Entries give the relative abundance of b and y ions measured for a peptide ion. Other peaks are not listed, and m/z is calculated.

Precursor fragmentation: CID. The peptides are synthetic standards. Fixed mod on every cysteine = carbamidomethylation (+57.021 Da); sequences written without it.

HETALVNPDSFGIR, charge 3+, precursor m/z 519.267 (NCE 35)
Masse 173.12 Int. 18 (y3²⁺)
Masse 175.12 Int. 421 (y1)
Masse 220.10 Int. 16 (b4²⁺)
Masse 246.65 Int. 24 (y4²⁺)
Masse 267.11 Int. 42 (b2)
Masse 276.64 Int. 220 (b5²⁺)
Masse 288.20 Int. 498 (y2)
Masse 290.17 Int. 33 (y5²⁺)
Masse 326.18 Int. 4749 (b6²⁺)
Masse 345.22 Int. 1965 (y3)
Masse 347.68 Int. 15 (y6²⁺)
Masse 368.16 Int. 29 (b3)
Masse 383.20 Int. 2155 (b7²⁺)
Masse 396.21 Int. 10000 (y7²⁺)
Masse 439.19 Int. 491 (b4)
Masse 453.23 Int. 8110 (y8²⁺)
Masse 489.24 Int. 481 (b9²⁺)
Masse 492.29 Int. 786 (y4)
Masse 502.76 Int. 975 (y9²⁺)
Masse 532.75 Int. 872 (b10²⁺)
Masse 552.28 Int. 6753 (b5)
Masse 559.30 Int. 89 (y10²⁺)
Masse 579.32 Int. 1359 (y5)
Masse 606.29 Int. 254 (b11²⁺)
Masse 634.80 Int. 218 (b12²⁺)
Masse 645.35 Int. 44 (y12²⁺)
Masse 651.35 Int. 6226 (b6)
Masse 691.34 Int. 667 (b13²⁺)
Masse 694.35 Int. 564 (y6)
Masse 709.87 Int. 84 (y13²⁺)
Masse 765.39 Int. 6182 (b7)
Masse 791.40 Int. 7231 (y7)
Masse 862.44 Int. 15 (b8)
Masse 905.45 Int. 1019 (y8)
Masse 977.47 Int. 10 (b9)
Masse 1004.52 Int. 5 (y9)
Masse 1064.50 Int. 15 (b10)
Masse 1268.59 Int. 11 (b12)

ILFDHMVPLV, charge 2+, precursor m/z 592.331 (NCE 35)
Masse 227.18 Int. 75 (b2)
Masse 231.17 Int. 173 (y2)
Masse 328.22 Int. 6191 (y3)
Masse 348.20 Int. 3 (y6²⁺)
Masse 374.24 Int. 16 (b3)
Masse 379.19 Int. 2 (b6²⁺)
Masse 427.29 Int. 106 (y4)
Masse 428.72 Int. 41 (b7²⁺)
Masse 477.25 Int. 1044 (b8²⁺)
Masse 479.25 Int. 62 (y8²⁺)
Masse 489.27 Int. 22 (b4)
Masse 533.79 Int. 2255 (b9²⁺)
Masse 535.79 Int. 19 (y9²⁺)
Masse 558.33 Int. 10 (y5)
Masse 626.33 Int. 20 (b5)
Masse 695.39 Int. 10 (y6)
Masse 757.37 Int. 84 (b6)
Masse 810.42 Int. 26 (y7)
Masse 856.44 Int. 10000 (b7)
Masse 953.49 Int. 156 (b8)
Masse 957.49 Int. 285 (y8)
Masse 1066.58 Int. 415 (b9)
Masse 1070.57 Int. 12 (y9)

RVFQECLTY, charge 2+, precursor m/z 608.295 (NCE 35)
Masse 182.08 Int. 495 (y1)
Masse 256.18 Int. 85 (b2)
Masse 266.16 Int. 14 (b4²⁺)
Masse 283.13 Int. 2554 (y2)
Masse 330.68 Int. 21 (b5²⁺)
Masse 396.21 Int. 277 (y3)
Masse 403.25 Int. 419 (b3)
Masse 410.69 Int. 91 (b6²⁺)
Masse 517.76 Int. 10000 (b8²⁺)
Masse 531.30 Int. 778 (b4)
Masse 556.24 Int. 710 (y4)
Masse 660.35 Int. 1001 (b5)
Masse 685.29 Int. 427 (y5)
Masse 813.34 Int. 302 (y6)
Masse 820.38 Int. 850 (b6)
Masse 933.46 Int. 5044 (b7)
Masse 960.41 Int. 145 (y7)
Masse 1034.51 Int. 2852 (b8)
Masse 1059.48 Int. 1 (y8)

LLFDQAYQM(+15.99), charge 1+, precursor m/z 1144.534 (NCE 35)
Masse 374.24 Int. 202 (b3)
Masse 457.18 Int. 1854 (y3)
Masse 489.27 Int. 883 (b4)
Masse 528.21 Int. 1901 (y4)
Masse 617.33 Int. 1072 (b5)
Masse 656.27 Int. 1488 (y5)
Masse 688.37 Int. 5142 (b6)
Masse 771.30 Int. 940 (y6)
Masse 851.43 Int. 7183 (b7)
Masse 918.37 Int. 3435 (y7)
Masse 979.49 Int. 10000 (b8)
Masse 1031.45 Int. 113 (y8)

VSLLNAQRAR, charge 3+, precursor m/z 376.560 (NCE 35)
Masse 175.12 Int. 209 (y1)
Masse 187.11 Int. 1627 (b2)
Masse 246.16 Int. 68 (y2)
Masse 265.66 Int. 111 (y4²⁺)
Masse 300.19 Int. 224 (b3)
Masse 301.18 Int. 247 (y5²⁺)
Masse 358.20 Int. 1654 (y6²⁺)
Masse 402.26 Int. 22 (y3)
Masse 413.28 Int. 151 (b4)
Masse 414.74 Int. 3533 (y7²⁺)
Masse 441.76 Int. 224 (b8²⁺)
Masse 471.29 Int. 10000 (y8²⁺)
Masse 477.28 Int. 128 (b9²⁺)
Masse 514.80 Int. 7095 (y9²⁺)
Masse 527.32 Int. 65 (b5)
Masse 530.32 Int. 20 (y4)
Masse 598.36 Int. 23 (b6)
Masse 601.35 Int. 11 (y5)
Masse 726.41 Int. 15 (b7)

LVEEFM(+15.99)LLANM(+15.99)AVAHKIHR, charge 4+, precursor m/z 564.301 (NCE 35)
Masse 175.12 Int. 674 (y1)
Masse 185.12 Int. 2742 (y4³⁺)
Masse 213.13 Int. 2355 (y3²⁺)
Masse 213.16 Int. 2355 (b2)
Masse 254.49 Int. 120 (y6³⁺)
Masse 277.18 Int. 802 (y4²⁺)
Masse 287.51 Int. 275 (y7³⁺)
Masse 311.19 Int. 233 (y8³⁺)
Masse 312.18 Int. 265 (y2)
Masse 342.20 Int. 550 (b3)
Masse 360.20 Int. 205 (y9³⁺)
Masse 381.23 Int. 579 (y6²⁺)
Masse 398.22 Int. 706 (y10³⁺)
Masse 421.90 Int. 1132 (y11³⁺)
Masse 425.26 Int. 448 (y3)
Masse 466.28 Int. 964 (y8²⁺)
Masse 471.24 Int. 959 (b4)
Masse 497.29 Int. 1334 (y13³⁺)
Masse 546.30 Int. 7432 (y14³⁺)
Masse 595.32 Int. 2266 (y15³⁺)
Masse 596.82 Int. 2197 (y10²⁺)
Masse 618.31 Int. 915 (b5)
Masse 632.34 Int. 10000 (y11²⁺)
Masse 638.33 Int. 2401 (y16³⁺)
Masse 648.34 Int. 1036 (b17³⁺)
Masse 688.88 Int. 3313 (y12²⁺)
Masse 694.03 Int. 672 (b18³⁺)
Masse 714.37 Int. 4077 (y18³⁺)
Masse 745.42 Int. 5210 (y13²⁺)
Masse 761.45 Int. 1044 (y6)
Masse 765.35 Int. 1072 (b6)
Masse 818.94 Int. 1018 (y14²⁺)
Masse 851.42 Int. 493 (b15²⁺)
Masse 860.52 Int. 128 (y7)
Masse 878.43 Int. 1998 (b7)
Masse 892.48 Int. 595 (y15²⁺)
Masse 915.47 Int. 239 (b16²⁺)
Masse 931.56 Int. 186 (y8)
Masse 957.00 Int. 215 (y16²⁺)
Masse 991.52 Int. 211 (b8)
Masse 1040.54 Int. 42 (b18²⁺)
Masse 1062.55 Int. 116 (b9)
Masse 1263.67 Int. 17 (y11)

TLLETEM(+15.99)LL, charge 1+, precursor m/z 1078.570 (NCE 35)
Masse 328.22 Int. 19 (b3)
Masse 392.22 Int. 338 (y3)
Masse 457.27 Int. 363 (b4)
Masse 521.26 Int. 369 (y4)
Masse 558.31 Int. 506 (b5)
Masse 622.31 Int. 1156 (y5)
Masse 687.36 Int. 1769 (b6)
Masse 751.35 Int. 602 (y6)
Masse 834.39 Int. 3091 (b7)
Masse 864.44 Int. 1741 (y7)
Masse 947.48 Int. 10000 (b8)
Masse 977.52 Int. 34 (y8)

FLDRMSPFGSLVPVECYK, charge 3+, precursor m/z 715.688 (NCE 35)
Masse 261.16 Int. 68 (b2)
Masse 300.13 Int. 45 (y4²⁺)
Masse 310.18 Int. 37 (y2)
Masse 332.17 Int. 27 (b5²⁺)
Masse 349.66 Int. 23 (y5²⁺)
Masse 376.19 Int. 109 (b3)
Masse 398.19 Int. 1602 (y6²⁺)
Masse 424.21 Int. 75 (b7²⁺)
Masse 447.72 Int. 346 (y7²⁺)
Masse 470.21 Int. 167 (y3)
Masse 497.74 Int. 57 (b8²⁺)
Masse 504.27 Int. 61 (y8²⁺)
Masse 526.26 Int. 90 (b9²⁺)
Masse 532.29 Int. 76 (b4)
Masse 547.78 Int. 101 (y9²⁺)
Masse 569.77 Int. 428 (b10²⁺)
Masse 576.29 Int. 79 (y10²⁺)
Masse 599.25 Int. 340 (y4)
Masse 626.31 Int. 2273 (b11²⁺)
Masse 649.83 Int. 243 (y11²⁺)
Masse 675.85 Int. 10000 (b12²⁺)
Masse 698.32 Int. 1024 (y5)
Masse 698.35 Int. 1024 (y12²⁺)
Masse 750.36 Int. 132 (b6)
Masse 773.91 Int. 132 (b14²⁺)
Masse 795.37 Int. 8545 (y6)
Masse 807.39 Int. 39 (y14²⁺)
Masse 847.41 Int. 44 (b7)
Masse 894.44 Int. 1696 (y7)
Masse 918.44 Int. 64 (b16²⁺)
Masse 942.95 Int. 126 (y16²⁺)
Masse 994.48 Int. 68 (b8)
Masse 999.98 Int. 90 (b17²⁺)
Masse 1007.52 Int. 216 (y8)
Masse 1051.50 Int. 57 (b9)
Masse 1094.56 Int. 52 (y9)
Masse 1138.54 Int. 129 (b10)
Masse 1151.58 Int. 38 (y10)
Masse 1251.62 Int. 329 (b11)
Masse 1350.69 Int. 313 (b12)

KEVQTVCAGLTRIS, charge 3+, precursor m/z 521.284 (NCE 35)
Masse 179.11 Int. 14 (b3²⁺)
Masse 188.12 Int. 7 (y3²⁺)
Masse 219.13 Int. 394 (y2)
Masse 243.14 Int. 52 (b4²⁺)
Masse 258.14 Int. 38 (b2)
Masse 295.19 Int. 172 (y5²⁺)
Masse 323.70 Int. 257 (y6²⁺)
Masse 343.20 Int. 701 (b6²⁺)
Masse 357.21 Int. 202 (b3)
Masse 359.22 Int. 303 (y7²⁺)
Masse 375.24 Int. 1000 (y3)
Masse 423.21 Int. 892 (b7²⁺)
Masse 439.23 Int. 2230 (y8²⁺)
Masse 458.73 Int. 1055 (b8²⁺)
Masse 476.28 Int. 2256 (y4)
Masse 485.27 Int. 848 (b4)
Masse 487.24 Int. 1116 (b9²⁺)
Masse 488.77 Int. 336 (y9²⁺)
Masse 539.29 Int. 431 (y10²⁺)
Masse 543.78 Int. 1492 (b10²⁺)
Masse 586.32 Int. 550 (b5)
Masse 589.37 Int. 765 (y5)
Masse 594.31 Int. 1620 (b11²⁺)
Masse 603.32 Int. 205 (y11²⁺)
Masse 646.39 Int. 1527 (y6)
Masse 652.85 Int. 130 (y12²⁺)
Masse 672.36 Int. 6641 (b12²⁺)
Masse 685.39 Int. 1455 (b6)
Masse 717.37 Int. 1021 (y13²⁺)
Masse 717.43 Int. 1021 (y7)
Masse 728.90 Int. 10000 (b13²⁺)
Masse 845.42 Int. 313 (b7)
Masse 877.46 Int. 842 (y8)
Masse 916.46 Int. 268 (b8)
Masse 973.48 Int. 212 (b9)
Masse 976.52 Int. 9 (y9)
Masse 1086.56 Int. 4 (b10)
Masse 1205.63 Int. 1 (y11)

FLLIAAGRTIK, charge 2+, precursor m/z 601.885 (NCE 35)
Masse 260.20 Int. 357 (y2)
Masse 261.16 Int. 4231 (b2)
Masse 323.21 Int. 75 (y6²⁺)
Masse 358.72 Int. 361 (y7²⁺)
Masse 361.24 Int. 342 (y3)
Masse 374.24 Int. 4182 (b3)
Masse 415.27 Int. 1197 (y8²⁺)
Masse 421.77 Int. 293 (b8²⁺)
Masse 471.81 Int. 6123 (y9²⁺)
Masse 472.29 Int. 6123 (b9²⁺)
Masse 487.33 Int. 1298 (b4)
Masse 517.35 Int. 1069 (y4)
Masse 528.35 Int. 1173 (y10²⁺)
Masse 558.36 Int. 1144 (b5)
Masse 574.37 Int. 3530 (y5)
Masse 629.40 Int. 419 (b6)
Masse 645.40 Int. 4814 (y6)
Masse 686.42 Int. 189 (b7)
Masse 716.44 Int. 10000 (y7)
Masse 829.53 Int. 5127 (y8)
Masse 842.52 Int. 629 (b8)
Masse 942.61 Int. 2937 (y9)
Masse 943.57 Int. 2377 (b9)
Masse 1055.69 Int. 162 (y10)
Masse 1056.66 Int. 3147 (b10)

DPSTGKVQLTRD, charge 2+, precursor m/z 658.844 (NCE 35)
Masse 213.09 Int. 11 (b2)
Masse 290.15 Int. 50 (y2)
Masse 300.12 Int. 25 (b3)
Masse 343.18 Int. 13 (b7²⁺)
Masse 366.21 Int. 9 (y6²⁺)
Masse 391.19 Int. 123 (y3)
Masse 401.17 Int. 23 (b4)
Masse 407.21 Int. 2 (b8²⁺)
Masse 430.25 Int. 36 (y7²⁺)
Masse 458.19 Int. 84 (b5)
Masse 458.76 Int. 84 (y8²⁺)
Masse 504.28 Int. 141 (y4)
Masse 509.29 Int. 291 (y9²⁺)
Masse 514.27 Int. 17 (b10²⁺)
Masse 552.80 Int. 660 (y10²⁺)
Masse 586.28 Int. 66 (b6)
Masse 592.33 Int. 714 (b11²⁺)
Masse 601.33 Int. 10000 (y11²⁺)
Masse 632.34 Int. 399 (y5)
Masse 685.35 Int. 76 (b7)
Masse 731.40 Int. 536 (y6)
Masse 813.41 Int. 33 (b8)
Masse 859.50 Int. 96 (y7)
Masse 916.52 Int. 318 (y8)
Masse 926.49 Int. 52 (b9)
Masse 1017.57 Int. 174 (y9)
Masse 1027.54 Int. 69 (b10)
Masse 1104.60 Int. 80 (y10)
Masse 1183.64 Int. 1 (b11)
Masse 1201.65 Int. 1 (y11)

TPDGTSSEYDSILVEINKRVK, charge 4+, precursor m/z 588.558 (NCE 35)
Masse 199.11 Int. 376 (b2)
Masse 215.48 Int. 43 (y5³⁺)
Masse 246.18 Int. 54 (y2)
Masse 253.17 Int. 44 (y6³⁺)
Masse 296.19 Int. 34 (y7³⁺)
Masse 329.21 Int. 69 (y8³⁺)
Masse 366.90 Int. 184 (y9³⁺)
Masse 371.16 Int. 250 (b4)
Masse 379.26 Int. 824 (y6²⁺)
Masse 402.28 Int. 115 (y3)
Masse 404.60 Int. 400 (y10³⁺)
Masse 433.61 Int. 868 (y11³⁺)
Masse 443.78 Int. 280 (y7²⁺)
Masse 471.95 Int. 1587 (y12³⁺)
Masse 472.20 Int. 1587 (b5)
Masse 493.31 Int. 2989 (y8²⁺)
Masse 526.31 Int. 6053 (y13³⁺)
Masse 530.38 Int. 174 (y4)
Masse 549.85 Int. 5271 (y9²⁺)
Masse 559.24 Int. 1202 (b6)
Masse 598.33 Int. 182 (y15³⁺)
Masse 606.40 Int. 2865 (y10²⁺)
Masse 627.34 Int. 697 (y16³⁺)
Masse 646.27 Int. 707 (b7)
Masse 649.91 Int. 4016 (y11²⁺)
Masse 680.03 Int. 258 (y18³⁺)
Masse 702.68 Int. 437 (b19³⁺)
Masse 707.42 Int. 10000 (y12²⁺)
Masse 718.37 Int. 600 (y19³⁺)
Masse 735.71 Int. 1303 (b20³⁺)
Masse 750.73 Int. 364 (y20³⁺)
Masse 757.50 Int. 1577 (y6)
Masse 775.31 Int. 4843 (b8)
Masse 788.96 Int. 9427 (y13²⁺)
Masse 853.48 Int. 1424 (y14²⁺)
Masse 886.55 Int. 163 (y7)
Masse 896.99 Int. 200 (y15²⁺)
Masse 938.37 Int. 436 (b9)
Masse 940.51 Int. 220 (y16²⁺)
Masse 975.47 Int. 53 (b18²⁺)
Masse 985.62 Int. 49 (y8)
Masse 991.03 Int. 41 (y17²⁺)
Masse 1053.40 Int. 380 (b10)
Masse 1053.52 Int. 380 (b19²⁺)
Masse 1098.70 Int. 29 (y9)
Masse 1125.58 Int. 71 (y20²⁺)
Masse 1140.43 Int. 403 (b11)
Masse 1253.52 Int. 173 (b12)

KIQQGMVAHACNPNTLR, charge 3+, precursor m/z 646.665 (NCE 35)
Masse 195.13 Int. 100 (y3²⁺)
Masse 242.19 Int. 528 (b2)
Masse 252.15 Int. 51 (y4²⁺)
Masse 288.20 Int. 244 (y2)
Masse 300.68 Int. 109 (y5²⁺)
Masse 370.24 Int. 238 (b3)
Masse 389.25 Int. 205 (y3)
Masse 393.22 Int. 103 (b7²⁺)
Masse 428.74 Int. 97 (b8²⁺)
Masse 437.71 Int. 181 (y7²⁺)
Masse 473.23 Int. 230 (y8²⁺)
Masse 497.27 Int. 4104 (b9²⁺)
Masse 498.30 Int. 309 (b4)
Masse 503.29 Int. 278 (y4)
Masse 532.79 Int. 3047 (b10²⁺)
Masse 541.76 Int. 3088 (y9²⁺)
Masse 555.32 Int. 562 (b5)
Masse 577.28 Int. 1137 (y10²⁺)
Masse 600.35 Int. 3228 (y5)
Masse 612.80 Int. 1161 (b11²⁺)
Masse 626.81 Int. 1041 (y11²⁺)
Masse 669.82 Int. 2137 (b12²⁺)
Masse 686.37 Int. 318 (b6)
Masse 692.33 Int. 574 (y12²⁺)
Masse 714.39 Int. 1884 (y6)
Masse 718.35 Int. 86 (b13²⁺)
Masse 720.85 Int. 3804 (y13²⁺)
Masse 775.37 Int. 581 (b14²⁺)
Masse 784.87 Int. 2129 (y14²⁺)
Masse 785.43 Int. 1583 (b7)
Masse 825.90 Int. 266 (b15²⁺)
Masse 848.90 Int. 4395 (y15²⁺)
Masse 856.47 Int. 4116 (b8)
Masse 874.42 Int. 5522 (y7)
Masse 882.44 Int. 695 (b16²⁺)
Masse 905.45 Int. 10000 (y16²⁺)
Masse 945.46 Int. 6270 (y8)
Masse 993.53 Int. 549 (b9)
Masse 1064.57 Int. 79 (b10)
Masse 1082.52 Int. 1378 (y9)
Masse 1153.55 Int. 645 (y10)
Masse 1224.60 Int. 68 (b11)
Masse 1252.62 Int. 109 (y11)
Masse 1338.64 Int. 36 (b12)
Masse 1440.68 Int. 144 (y13)

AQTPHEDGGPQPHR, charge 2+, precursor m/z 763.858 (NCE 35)
Masse 301.15 Int. 159 (b3)
Masse 312.18 Int. 61 (y2)
Masse 390.17 Int. 7 (b7²⁺)
Masse 409.23 Int. 1555 (y3)
Masse 447.19 Int. 23 (b9²⁺)
Masse 535.26 Int. 377 (b5)
Masse 537.29 Int. 58 (y4)
Masse 565.26 Int. 2949 (y10²⁺)
Masse 613.79 Int. 10000 (y11²⁺)
Masse 634.34 Int. 488 (y5)
Masse 664.30 Int. 3203 (b6)
Masse 664.31 Int. 3203 (y12²⁺)
Masse 676.80 Int. 9 (b13²⁺)
Masse 691.36 Int. 591 (y6)
Masse 728.34 Int. 92 (y13²⁺)
Masse 748.38 Int. 4482 (y7)
Masse 779.33 Int. 2095 (b7)
Masse 836.35 Int. 181 (b8)
Masse 863.41 Int. 1775 (y8)
Masse 893.37 Int. 297 (b9)
Masse 990.43 Int. 31 (b10)
Masse 992.45 Int. 1396 (y9)
Masse 1118.49 Int. 1510 (b11)
Masse 1129.51 Int. 402 (y10)
Masse 1215.54 Int. 37 (b12)
Masse 1226.57 Int. 1689 (y11)
Masse 1327.61 Int. 380 (y12)
Masse 1352.60 Int. 671 (b13)